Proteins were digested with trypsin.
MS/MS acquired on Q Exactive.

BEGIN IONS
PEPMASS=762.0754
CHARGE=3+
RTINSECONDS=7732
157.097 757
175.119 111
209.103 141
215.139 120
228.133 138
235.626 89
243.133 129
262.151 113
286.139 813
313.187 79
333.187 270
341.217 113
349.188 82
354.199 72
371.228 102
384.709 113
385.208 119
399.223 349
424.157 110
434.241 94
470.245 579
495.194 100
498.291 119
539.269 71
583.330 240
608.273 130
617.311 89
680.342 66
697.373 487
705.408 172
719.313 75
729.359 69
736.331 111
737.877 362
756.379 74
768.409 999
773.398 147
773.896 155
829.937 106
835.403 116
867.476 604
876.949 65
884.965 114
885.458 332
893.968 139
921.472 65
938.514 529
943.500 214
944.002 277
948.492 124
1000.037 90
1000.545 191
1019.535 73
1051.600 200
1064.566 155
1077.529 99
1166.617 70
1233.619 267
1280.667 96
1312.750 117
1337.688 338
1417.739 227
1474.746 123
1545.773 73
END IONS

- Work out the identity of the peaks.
  y1 175.119 | y2 262.151 | y3 333.187 | y4 470.245 | y4^2 235.626 | y5 583.330 | y6 697.373 | y6^2 349.188 | y7 768.409 | y7^2 384.709 | y8 867.476 | y8^2 434.241 | y9 938.514 | y10 1051.600 | y11 1166.617 | y12 1280.667 | y13 1337.688 | y14 1474.746 | y14^2 737.877 | y15 1545.773 | y15^2 773.398 | y16^2 829.937 | y17^2 893.968 | y18^2 943.500 | y19^2 1000.037 | y20^2 1064.566 | b2 157.097 | b3 286.139 | b4 399.223 | b5 498.291 | b12 1233.619 | b12^2 617.311 | b14 1417.739 | y6-NH3 680.342 | y14-NH3^2 729.359 | y17-H2O^2 884.965 | y17-NH3^2 885.458 | a4 371.228 | int AH 209.103 | int EL-CO 215.139 | int VQ 228.133 | int EL 243.133 | int QLA 313.187 | int LVQ 341.217 | int HGND 424.157 | y15^2 M+1 773.896 | y18^2 M+1 944.002 | y19^2 M+1 1000.545

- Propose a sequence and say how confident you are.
  1. GVELVQLAHGNDLAVANIHASR [99%]

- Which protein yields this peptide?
  Large ribosomal subunit protein bL25 (rplY, Q9HVC4), residues 170 to 191.